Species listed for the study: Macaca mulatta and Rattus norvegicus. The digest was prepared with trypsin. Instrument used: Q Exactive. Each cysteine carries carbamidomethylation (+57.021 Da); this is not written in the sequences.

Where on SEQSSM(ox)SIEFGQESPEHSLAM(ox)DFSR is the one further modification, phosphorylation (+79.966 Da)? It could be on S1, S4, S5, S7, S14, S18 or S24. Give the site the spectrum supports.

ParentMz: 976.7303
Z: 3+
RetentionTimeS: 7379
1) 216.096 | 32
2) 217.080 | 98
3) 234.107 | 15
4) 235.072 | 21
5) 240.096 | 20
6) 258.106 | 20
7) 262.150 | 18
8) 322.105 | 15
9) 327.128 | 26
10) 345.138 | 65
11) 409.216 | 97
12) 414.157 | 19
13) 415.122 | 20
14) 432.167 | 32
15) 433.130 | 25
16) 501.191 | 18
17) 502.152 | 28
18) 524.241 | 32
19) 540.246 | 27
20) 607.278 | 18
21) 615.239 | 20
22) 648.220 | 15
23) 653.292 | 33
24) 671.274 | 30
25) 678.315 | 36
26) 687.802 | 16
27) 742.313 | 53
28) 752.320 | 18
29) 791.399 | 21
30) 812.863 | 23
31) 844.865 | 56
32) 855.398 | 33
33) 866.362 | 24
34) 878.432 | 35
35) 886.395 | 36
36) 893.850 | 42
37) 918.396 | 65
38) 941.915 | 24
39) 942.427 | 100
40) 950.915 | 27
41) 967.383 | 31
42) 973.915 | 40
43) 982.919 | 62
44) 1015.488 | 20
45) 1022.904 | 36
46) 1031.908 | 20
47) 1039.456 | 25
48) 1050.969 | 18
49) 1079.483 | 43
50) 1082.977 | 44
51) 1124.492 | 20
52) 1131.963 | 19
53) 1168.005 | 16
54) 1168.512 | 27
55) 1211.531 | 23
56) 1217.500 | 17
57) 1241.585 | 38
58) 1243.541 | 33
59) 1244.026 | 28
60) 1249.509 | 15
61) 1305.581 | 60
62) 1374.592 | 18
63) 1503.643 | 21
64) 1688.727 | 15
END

Answer: S14 (SEQSSM(ox)SIEFGQES(ph)PEHSLAM(ox)DFSR). S14 accounts for y8 at 942.427, y9 at 1079.483 and y11 at 1305.581, which S18 cannot do. y15^2 at 893.850, y16^2 at 967.383 and y17^2 at 1031.908 will fit S14 but will not fit S7. For y15^2 at 893.850, y16^2 at 967.383 and y17^2 at 1031.908, S14 gives a match and placement on S5 gives none.

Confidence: 0.99
Identified fragments: [(942.43, "y8"), (217.08, "b2"), (409.22, "y3"), (345.14, "b3"), (918.40, "y16-98^2"), (982.92, "y17-98^2"), (1305.58, "y11"), (844.87, "y15-98^2"), (742.31, "y6"), (1082.98, "y19-98^2"), (1079.48, "y9"), (893.85, "y15^2"), (1241.59, "y11-64"), (678.32, "y6-64"), (1022.90, "y17-18^2"), (878.43, "y8-64"), (855.40, "y7"), (653.29, "y11^2"), (432.17, "b4"), (524.24, "y4"), (216.10, "internal-QS"), (967.38, "y16^2"), (671.27, "y5"), (540.25, "y9^2"), (327.13, "b3-18"), (1039.46, "y18-98^2"), (791.40, "y7-64"), (235.07, "internal-SM(ox)"), (1503.64, "y13-98"), (240.10, "internal-EQ-18"), (1015.49, "y9-64"), (258.11, "internal-EQ"), (1031.91, "y17^2"), (1131.96, "y19^2"), (414.16, "b4-18"), (501.19, "b5-18"), (607.28, "y5-64"), (1374.59, "y12-98"), (262.15, "y2"), (752.32, "y13-98^2"), (687.80, "y12-98^2"), (322.11, "internal-SSM(ox)"), (1688.73, "y15-98"), (648.22, "b6-18")]